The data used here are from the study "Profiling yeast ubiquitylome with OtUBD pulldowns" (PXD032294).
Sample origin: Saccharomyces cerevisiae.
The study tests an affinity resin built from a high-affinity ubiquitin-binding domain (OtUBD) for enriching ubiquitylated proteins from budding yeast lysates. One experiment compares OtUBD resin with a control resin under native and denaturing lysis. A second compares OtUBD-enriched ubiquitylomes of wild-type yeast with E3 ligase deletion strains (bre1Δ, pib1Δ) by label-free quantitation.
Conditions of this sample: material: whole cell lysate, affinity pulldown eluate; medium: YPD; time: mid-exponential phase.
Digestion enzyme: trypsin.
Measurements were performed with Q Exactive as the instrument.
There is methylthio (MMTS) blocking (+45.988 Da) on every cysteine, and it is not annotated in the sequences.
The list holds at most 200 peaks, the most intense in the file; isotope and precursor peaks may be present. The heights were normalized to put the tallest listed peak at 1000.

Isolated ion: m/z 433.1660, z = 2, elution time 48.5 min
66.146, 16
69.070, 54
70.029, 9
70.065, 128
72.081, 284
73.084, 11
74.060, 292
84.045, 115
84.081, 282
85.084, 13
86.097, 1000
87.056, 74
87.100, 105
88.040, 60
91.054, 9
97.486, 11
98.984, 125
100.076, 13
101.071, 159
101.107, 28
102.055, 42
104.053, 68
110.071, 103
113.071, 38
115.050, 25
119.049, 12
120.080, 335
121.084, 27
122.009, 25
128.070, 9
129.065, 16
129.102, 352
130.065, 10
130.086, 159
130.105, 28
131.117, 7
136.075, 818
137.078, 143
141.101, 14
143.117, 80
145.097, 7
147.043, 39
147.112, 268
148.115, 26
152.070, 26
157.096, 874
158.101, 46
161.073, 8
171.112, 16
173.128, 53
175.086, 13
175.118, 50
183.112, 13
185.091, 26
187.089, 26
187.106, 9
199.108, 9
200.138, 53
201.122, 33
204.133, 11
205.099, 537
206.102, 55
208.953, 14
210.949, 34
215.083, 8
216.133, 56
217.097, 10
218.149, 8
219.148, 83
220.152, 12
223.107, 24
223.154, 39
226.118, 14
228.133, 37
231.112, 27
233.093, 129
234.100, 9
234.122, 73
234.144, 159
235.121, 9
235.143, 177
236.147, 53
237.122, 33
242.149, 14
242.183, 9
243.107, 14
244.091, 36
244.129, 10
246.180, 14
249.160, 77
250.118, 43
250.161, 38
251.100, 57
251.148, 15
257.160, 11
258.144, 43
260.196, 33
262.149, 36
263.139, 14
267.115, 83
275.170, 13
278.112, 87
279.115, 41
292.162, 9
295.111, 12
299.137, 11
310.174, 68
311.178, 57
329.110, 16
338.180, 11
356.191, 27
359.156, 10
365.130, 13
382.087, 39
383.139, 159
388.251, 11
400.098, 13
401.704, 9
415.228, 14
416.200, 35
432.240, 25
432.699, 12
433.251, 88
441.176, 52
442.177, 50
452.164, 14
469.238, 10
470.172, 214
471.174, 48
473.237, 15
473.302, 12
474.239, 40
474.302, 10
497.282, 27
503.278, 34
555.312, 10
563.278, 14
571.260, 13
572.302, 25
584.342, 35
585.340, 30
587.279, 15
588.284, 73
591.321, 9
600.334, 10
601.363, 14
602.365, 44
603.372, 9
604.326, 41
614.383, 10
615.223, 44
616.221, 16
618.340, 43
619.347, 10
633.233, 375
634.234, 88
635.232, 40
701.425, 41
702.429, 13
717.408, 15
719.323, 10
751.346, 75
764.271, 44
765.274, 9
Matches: {"TMYSCSK": "99%"}
Modified residues: only the fixed ones
Monoisotopic mass: 864.3180 Da
Precursor mass error: -0.6 ppm
Matched intensity: 40%
Bonds covered: 6 of 6
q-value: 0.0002
Protein's organism: Saccharomyces cerevisiae
Measured neutral mass: 864.317 Da
Stretches of unproven order: none
Annotation: 136.075 = Imm-Y; 205.099 = a2; 633.233 = y5; 129.102 = y1-H2O; 74.060 = a1; 84.081 = Imm-K-NH3; 147.112 = y1; 470.172 = y4; 130.086 = y1-NH3; 383.139 = y3; 234.144 = y2; 137.078 = Imm-Y M+1; 233.093 = b2; 634.234 = y5 M+1; 104.053 = Imm-M; 216.133 = y2-H2O; 206.102 = a2 M+1; 471.174 = y4 M+1; 615.223 = y5-H2O; 764.271 = y6; 635.232 = y5 M+2; 382.087 = int. YSC-H2O; 101.107 = Imm-K; 130.105 = y1-H2O M+1; 148.115 = y1 M+1; 616.221 = y5-H2O M+1; 452.164 = y4-H2O; 365.130 = y3-H2O; 85.084 = Imm-K-NH3 M+1; 400.098 = int. YSC; 765.274 = y6 M+1; 215.083 = b2-H2O